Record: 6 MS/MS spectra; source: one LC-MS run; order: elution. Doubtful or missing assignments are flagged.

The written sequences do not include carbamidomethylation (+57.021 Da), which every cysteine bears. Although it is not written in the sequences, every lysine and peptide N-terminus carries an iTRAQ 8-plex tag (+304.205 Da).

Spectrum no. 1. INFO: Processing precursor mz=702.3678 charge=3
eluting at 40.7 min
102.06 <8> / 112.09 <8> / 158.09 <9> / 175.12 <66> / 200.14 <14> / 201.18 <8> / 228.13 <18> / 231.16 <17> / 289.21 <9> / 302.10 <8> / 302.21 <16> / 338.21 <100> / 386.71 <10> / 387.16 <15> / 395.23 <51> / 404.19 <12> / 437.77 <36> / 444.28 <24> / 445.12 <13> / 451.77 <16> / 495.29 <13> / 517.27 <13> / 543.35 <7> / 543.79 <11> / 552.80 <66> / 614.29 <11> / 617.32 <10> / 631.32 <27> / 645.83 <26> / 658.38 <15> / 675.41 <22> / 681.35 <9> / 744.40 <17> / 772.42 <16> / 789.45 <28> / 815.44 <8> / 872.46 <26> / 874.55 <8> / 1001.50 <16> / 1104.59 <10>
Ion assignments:
mz,ion
175.12,y1 +R
404.19,y3 +ND
517.27,y4 +I
631.32,y5 +N
744.40,y6 +L
815.44,y7 +A
872.46,y8 +G
1001.50,y9 +E
231.16,b1 2+ +R
675.41,b3 +VD
338.21,b3 2+
789.45,b4 +N
395.23,b4 2+
451.77,b5 2+ +L
495.29,b6 2+ +S
1104.59,b7 +D
552.80,b7 2+
617.32,b8 2+ +E
645.83,b9 2+ +G
681.35,b10 2+ +A
158.09,y1-NH3
387.16,y3-NH3
614.29,y5-NH3
543.35,b2-NH3
658.38,b3-NH3
772.42,b4-NH3
386.71,b4-NH3 2+
543.79,b7-H2O 2+
200.14,internal NL-CO
228.13,internal NL
302.10,internal DEG
102.06,E immonium
112.09,R-NH3 immonium
Likeliest peptide: RVDNLSDEGALNINDR (confidence 99%)
PTMs: only the fixed ones
Calculated mass: 2104.0816 Da
Precursor error: +0.0 ppm
Specificity: one end was not made by the enzyme
Residues whose order the peaks leave open: V2-D3, N14-D15

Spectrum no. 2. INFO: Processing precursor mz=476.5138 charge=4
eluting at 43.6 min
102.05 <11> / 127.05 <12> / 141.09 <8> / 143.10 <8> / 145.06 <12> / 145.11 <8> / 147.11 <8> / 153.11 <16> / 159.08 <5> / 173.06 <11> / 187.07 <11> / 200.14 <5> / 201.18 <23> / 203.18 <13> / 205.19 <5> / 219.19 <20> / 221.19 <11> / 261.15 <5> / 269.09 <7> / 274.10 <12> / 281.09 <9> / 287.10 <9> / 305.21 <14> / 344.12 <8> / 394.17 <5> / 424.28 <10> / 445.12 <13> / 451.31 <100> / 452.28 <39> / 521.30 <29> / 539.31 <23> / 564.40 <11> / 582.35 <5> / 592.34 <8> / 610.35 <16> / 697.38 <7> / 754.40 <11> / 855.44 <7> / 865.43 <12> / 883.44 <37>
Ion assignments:
mz,ion
451.31,y1 +K
564.40,y2 +I
452.28,b1 +F
539.31,b2 +S
610.35,b3 +A
697.38,b4 +S
754.40,b5 +G
883.44,b6 +E
521.30,b2-H2O
592.34,b3-H2O
865.43,b6-H2O
424.28,a1
582.35,a3
855.44,a6
127.05,internal SG-H2O
145.06,internal SG
159.08,internal SA
173.06,internal GN(+0.98)
187.07,internal GE
274.10,internal SGE
287.10,internal N(+0.98)GN
344.12,internal GN(+0.98)GN
102.05,E immonium
305.21,tag ion
Likeliest peptide: FSASGELGN(+0.98)GNIK (confidence 85%) / FSASGELGNGN(+0.98)IK (confidence 10%)
The site of the modification is ambiguous.
PTMs: deamidation on N9
Calculated mass: 1902.0308 Da
Precursor error: -2.5 ppm
Residues whose order the peaks leave open: L7-N11

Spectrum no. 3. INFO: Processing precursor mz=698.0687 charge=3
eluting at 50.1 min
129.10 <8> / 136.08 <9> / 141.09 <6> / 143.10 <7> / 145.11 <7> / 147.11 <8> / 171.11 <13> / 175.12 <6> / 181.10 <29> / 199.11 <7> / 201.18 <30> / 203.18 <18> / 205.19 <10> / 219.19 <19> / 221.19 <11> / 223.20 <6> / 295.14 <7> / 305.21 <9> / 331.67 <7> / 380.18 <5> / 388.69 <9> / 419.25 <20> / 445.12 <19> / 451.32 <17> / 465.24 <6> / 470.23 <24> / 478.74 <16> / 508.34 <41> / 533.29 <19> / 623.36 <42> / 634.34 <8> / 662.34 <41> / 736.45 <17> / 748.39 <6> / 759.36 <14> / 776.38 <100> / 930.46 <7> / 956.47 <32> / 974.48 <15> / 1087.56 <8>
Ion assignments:
mz,ion
451.32,y1 +K
508.34,y2 +G
623.36,y3 +N(+0.98)
736.45,y4 +L
419.25,b1 +N
533.29,b2 +N
662.34,b3 +E
776.38,b4 +N
974.48,b6 +PT
1087.56,b7 +L
759.36,b4-NH3
956.47,b6-H2O
634.34,a3
748.39,a4
171.11,internal LG
181.10,internal PT-H2O
199.11,internal PT
305.21,tag ion
Likeliest peptide: NNENPTLLGVLN(+0.98)GK (confidence 90%)
PTMs: deamidation on N12
Calculated mass: 2091.1785 Da
Precursor error: +2.7 ppm
Residues whose order the peaks leave open: P5-T6, L8-V10

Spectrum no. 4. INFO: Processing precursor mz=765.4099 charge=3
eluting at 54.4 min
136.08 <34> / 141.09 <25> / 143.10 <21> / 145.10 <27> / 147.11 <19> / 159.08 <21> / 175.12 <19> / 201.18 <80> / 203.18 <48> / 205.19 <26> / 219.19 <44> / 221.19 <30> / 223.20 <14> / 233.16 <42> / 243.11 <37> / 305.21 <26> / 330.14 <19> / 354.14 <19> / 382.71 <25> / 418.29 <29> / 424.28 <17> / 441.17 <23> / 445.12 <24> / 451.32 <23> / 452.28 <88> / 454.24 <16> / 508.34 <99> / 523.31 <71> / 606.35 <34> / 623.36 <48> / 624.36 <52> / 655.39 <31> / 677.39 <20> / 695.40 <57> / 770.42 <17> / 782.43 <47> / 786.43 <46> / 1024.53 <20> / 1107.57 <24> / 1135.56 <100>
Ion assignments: none
Likeliest peptide: no reliable match

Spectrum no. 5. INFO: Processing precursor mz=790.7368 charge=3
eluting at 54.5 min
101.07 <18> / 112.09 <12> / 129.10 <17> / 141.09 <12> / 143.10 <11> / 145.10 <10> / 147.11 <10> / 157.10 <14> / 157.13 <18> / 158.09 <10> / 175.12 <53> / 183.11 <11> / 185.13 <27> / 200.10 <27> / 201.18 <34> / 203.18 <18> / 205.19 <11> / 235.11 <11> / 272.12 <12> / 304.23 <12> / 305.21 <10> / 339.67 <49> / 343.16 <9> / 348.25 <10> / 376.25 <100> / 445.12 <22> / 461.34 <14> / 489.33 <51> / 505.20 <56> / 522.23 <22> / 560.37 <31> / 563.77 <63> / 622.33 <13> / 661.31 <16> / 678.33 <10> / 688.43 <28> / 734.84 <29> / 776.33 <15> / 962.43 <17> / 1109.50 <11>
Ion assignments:
mz,ion
175.12,y1 +R
522.23,y3 +W(+31.99)E
678.33,y4 +R
339.67,y4 2+
563.77,y8 2+
734.84,y12 2+
376.25,b1 +A
489.33,b2 +L
560.37,b3 +A
688.43,b4 +Q
158.09,y1-NH3
505.20,y3-NH3
661.31,y4-NH3
776.33,y5-NH3
962.43,y7-NH3
1109.50,y8-NH3
348.25,a1
461.34,a2
129.10,internal GV-CO
157.10,internal GV
157.13,internal LA-CO
185.13,internal LA
200.10,internal AQ
235.11,internal FS
272.12,internal VDG
343.16,internal QVD
101.07,Q immonium
112.09,R-NH3 immonium
305.21,tag ion
Likeliest peptide: ALAQVDGVADFSVDRW(+31.99)ER (confidence 85%) / another sequence or form (confidence 15%)
PTMs: dioxidation on W16
Calculated mass: 2369.1918 Da
Precursor error: -1.4 ppm
Residues whose order the peaks leave open: V5-D6, G7-D10, F11-D14, W16-E17

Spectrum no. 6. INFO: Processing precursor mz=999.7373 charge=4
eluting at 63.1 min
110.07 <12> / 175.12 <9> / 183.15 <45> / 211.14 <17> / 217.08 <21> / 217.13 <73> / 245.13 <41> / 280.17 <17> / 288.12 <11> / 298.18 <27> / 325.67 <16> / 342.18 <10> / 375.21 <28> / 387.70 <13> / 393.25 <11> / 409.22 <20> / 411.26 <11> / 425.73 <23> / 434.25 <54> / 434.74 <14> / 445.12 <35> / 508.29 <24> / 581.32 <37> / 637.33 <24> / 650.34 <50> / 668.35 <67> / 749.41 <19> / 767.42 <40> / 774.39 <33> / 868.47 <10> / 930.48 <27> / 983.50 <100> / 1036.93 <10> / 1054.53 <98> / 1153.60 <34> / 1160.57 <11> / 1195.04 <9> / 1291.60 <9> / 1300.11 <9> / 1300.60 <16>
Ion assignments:
mz,ion
175.12,y1 +R
409.22,y3 +FS
508.29,y4 +V
637.33,y5 +E
774.39,y6 +H
387.70,y6 2+
930.48,y8 +GV
1160.57,y10 +TE
1195.04,y20 2+
1300.11,y22 2+ +PI
434.25,b1 +E
581.32,b2 +F
668.35,b3 +S
767.42,b4 +V
868.47,b5 +T
983.50,b6 +D
1054.53,b7 +A
1153.60,b8 +V
245.13,y2-NH3
1036.93,y17-NH3 2+
1291.60,y22-NH3 2+
650.34,b3-H2O
749.41,b4-H2O
183.15,internal PI-CO
211.14,internal PI
217.08,internal TD
280.17,internal PIS-H2O
288.12,internal TDA
298.18,internal PIS
342.18,internal PFP
411.26,internal PISL
110.07,H immonium
1300.60,y22 2+ M+1
Likeliest peptide: EFSVTDAVPFPISLVW(+31.99)NHDSEETEGVHEVFSR (confidence 75%) / another sequence or form (confidence 25%)

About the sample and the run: Origin (species): Rattus rattus. Recorded for this sample: material: INS-1E insulinoma cells; strain: INS-1E. Protein cleavage by trypsin. Note that the data were acquired on LTQ Orbitrap Velos with HCD fragmentation.